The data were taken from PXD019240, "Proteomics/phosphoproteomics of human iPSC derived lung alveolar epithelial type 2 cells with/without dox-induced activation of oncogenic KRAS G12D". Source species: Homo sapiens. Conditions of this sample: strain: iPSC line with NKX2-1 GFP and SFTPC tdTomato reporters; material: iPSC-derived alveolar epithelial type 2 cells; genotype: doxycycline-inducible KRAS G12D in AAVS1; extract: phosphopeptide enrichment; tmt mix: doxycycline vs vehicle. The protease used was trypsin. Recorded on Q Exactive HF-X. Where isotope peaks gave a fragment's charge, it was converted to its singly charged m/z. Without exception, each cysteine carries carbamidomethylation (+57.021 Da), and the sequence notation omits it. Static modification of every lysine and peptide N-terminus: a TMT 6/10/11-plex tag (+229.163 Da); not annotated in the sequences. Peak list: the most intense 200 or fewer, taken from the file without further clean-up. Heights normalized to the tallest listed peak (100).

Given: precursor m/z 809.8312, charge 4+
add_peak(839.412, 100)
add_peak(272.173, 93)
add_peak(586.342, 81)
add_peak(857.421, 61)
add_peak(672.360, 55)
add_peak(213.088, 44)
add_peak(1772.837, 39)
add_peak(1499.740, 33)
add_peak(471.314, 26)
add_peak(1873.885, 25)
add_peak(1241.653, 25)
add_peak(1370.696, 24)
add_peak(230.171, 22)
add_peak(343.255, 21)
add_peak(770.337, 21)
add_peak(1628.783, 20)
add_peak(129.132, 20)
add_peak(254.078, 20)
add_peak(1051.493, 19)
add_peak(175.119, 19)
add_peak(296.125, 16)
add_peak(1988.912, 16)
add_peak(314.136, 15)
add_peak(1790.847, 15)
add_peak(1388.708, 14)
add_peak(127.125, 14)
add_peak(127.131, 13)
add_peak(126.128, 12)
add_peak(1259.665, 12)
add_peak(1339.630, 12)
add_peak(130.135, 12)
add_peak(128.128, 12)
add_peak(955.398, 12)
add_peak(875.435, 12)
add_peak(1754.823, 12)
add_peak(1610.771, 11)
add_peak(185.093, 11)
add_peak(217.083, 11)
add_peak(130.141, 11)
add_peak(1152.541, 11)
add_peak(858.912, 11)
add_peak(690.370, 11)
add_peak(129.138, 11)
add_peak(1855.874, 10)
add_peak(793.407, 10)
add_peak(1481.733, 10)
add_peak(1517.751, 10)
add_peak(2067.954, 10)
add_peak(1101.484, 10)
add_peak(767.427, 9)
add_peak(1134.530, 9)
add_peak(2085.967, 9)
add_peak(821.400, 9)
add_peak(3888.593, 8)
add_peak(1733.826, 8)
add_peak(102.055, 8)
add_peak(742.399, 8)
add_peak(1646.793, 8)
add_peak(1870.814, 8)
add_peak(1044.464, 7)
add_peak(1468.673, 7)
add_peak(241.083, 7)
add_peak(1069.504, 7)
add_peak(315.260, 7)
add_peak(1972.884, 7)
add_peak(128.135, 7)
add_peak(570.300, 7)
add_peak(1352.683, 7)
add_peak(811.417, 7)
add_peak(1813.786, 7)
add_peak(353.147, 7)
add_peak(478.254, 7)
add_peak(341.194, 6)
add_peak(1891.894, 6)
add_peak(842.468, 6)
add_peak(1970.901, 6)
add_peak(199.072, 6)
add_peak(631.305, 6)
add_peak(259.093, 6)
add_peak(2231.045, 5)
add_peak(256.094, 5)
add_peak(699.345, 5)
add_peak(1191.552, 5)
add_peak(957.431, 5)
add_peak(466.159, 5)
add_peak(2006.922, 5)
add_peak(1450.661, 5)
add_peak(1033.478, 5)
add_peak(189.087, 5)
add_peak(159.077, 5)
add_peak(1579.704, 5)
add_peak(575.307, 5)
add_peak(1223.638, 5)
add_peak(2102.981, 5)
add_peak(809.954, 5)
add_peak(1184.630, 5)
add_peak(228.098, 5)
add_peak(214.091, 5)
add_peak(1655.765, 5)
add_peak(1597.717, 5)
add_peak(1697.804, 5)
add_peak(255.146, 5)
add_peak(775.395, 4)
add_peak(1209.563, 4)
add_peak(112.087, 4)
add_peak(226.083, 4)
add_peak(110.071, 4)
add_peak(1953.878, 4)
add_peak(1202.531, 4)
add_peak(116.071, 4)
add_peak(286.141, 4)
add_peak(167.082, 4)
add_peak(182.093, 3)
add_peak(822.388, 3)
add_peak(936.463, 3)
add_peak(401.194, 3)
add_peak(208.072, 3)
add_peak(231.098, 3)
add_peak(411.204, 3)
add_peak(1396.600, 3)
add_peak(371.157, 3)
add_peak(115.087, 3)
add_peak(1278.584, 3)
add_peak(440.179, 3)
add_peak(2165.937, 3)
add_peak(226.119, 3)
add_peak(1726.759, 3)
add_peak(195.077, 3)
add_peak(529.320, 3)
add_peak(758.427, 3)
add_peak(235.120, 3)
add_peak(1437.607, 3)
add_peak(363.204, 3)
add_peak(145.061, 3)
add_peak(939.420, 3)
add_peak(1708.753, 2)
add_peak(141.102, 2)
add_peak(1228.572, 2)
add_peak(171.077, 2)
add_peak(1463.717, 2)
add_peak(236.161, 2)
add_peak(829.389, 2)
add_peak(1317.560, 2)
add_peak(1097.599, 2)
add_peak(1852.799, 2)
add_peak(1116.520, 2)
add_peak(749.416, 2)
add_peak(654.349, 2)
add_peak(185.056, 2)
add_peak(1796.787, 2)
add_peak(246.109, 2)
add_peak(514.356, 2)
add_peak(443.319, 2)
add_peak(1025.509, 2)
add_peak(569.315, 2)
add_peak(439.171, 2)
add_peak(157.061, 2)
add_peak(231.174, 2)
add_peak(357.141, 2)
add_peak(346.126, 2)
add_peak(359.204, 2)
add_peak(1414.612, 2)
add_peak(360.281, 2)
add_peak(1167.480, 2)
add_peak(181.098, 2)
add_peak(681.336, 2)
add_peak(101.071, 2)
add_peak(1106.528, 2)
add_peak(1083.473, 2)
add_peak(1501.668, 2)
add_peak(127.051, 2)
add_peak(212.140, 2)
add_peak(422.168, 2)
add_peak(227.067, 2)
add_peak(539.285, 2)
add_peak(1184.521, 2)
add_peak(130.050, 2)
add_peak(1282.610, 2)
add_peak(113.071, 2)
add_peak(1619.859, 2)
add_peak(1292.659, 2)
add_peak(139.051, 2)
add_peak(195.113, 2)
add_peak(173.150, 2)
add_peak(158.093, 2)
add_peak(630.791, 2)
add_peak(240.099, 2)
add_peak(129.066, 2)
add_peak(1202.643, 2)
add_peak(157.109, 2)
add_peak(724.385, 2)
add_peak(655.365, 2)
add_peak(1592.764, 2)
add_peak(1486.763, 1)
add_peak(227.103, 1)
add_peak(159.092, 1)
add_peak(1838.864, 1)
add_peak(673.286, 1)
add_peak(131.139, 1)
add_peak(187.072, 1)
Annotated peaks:
175.119,y(1)
272.173,y(2)
439.171,y(3)
673.286,y(5)
770.337,y(6)
343.255,b(1)
471.314,b(2)
586.342,b(3)
955.398,b(6)
1167.480,b(8)
157.109,y(1)-H2O
158.093,y(1)-NH3
255.146,y(2)-NH3
341.194,y(3)-H3PO4
478.254,y(4)-H3PO4
575.307,y(5)-H3PO4
672.360,y(6)-H3PO4
1202.643,y(11)-H3PO4
1282.610,y(11)-H2O
1259.665,y(12)-H3PO4
1339.630,y(12)-H2O
1388.708,y(13)-H3PO4
1468.673,y(13)-H2O
1517.751,y(14)-H3PO4
1597.717,y(14)-H2O
1646.793,y(15)-H3PO4
1726.759,y(15)-H2O
1733.826,y(16)-H3PO4
1813.786,y(16)-H2O
1790.847,y(17)-H3PO4
1870.814,y(17)-H2O
569.315,b(3)-NH3
655.365,b(4)-H2O
742.399,b(5)-H3PO4
857.421,b(6)-H3PO4
1069.504,b(8)-H3PO4
315.260,a(1)
443.319,a(2)
346.126,int SEE
101.071,immonium Q
102.055,immonium E
110.071,immonium H
112.087,immonium R-NH3
230.171,cleaved tag
126.128,reporter ion
127.125,reporter ion
127.131,reporter ion
128.128,reporter ion
128.135,reporter ion
129.132,reporter ion
129.138,reporter ion
130.135,reporter ion
130.141,reporter ion
131.139,reporter ion
231.174,cleaved tag M+1
Sequence: LQDSS(ph)DPDT(ph)GSEEEGSSRLSPPHS(ph)PR
P(correct): 40%
Could also be: LQDS(ph)SDPDT(ph)GSEEEGSSRLSPPHS(ph)PR (prob. 35%); LQDSS(ph)DPDTGS(ph)EEEGSSRLSPPHS(ph)PR (prob. 10%); LQDS(ph)SDPDTGS(ph)EEEGSSRLSPPHS(ph)PR (prob. 10%)
The doubt is over which residue is modified.
Observed mass: 3235.296 Da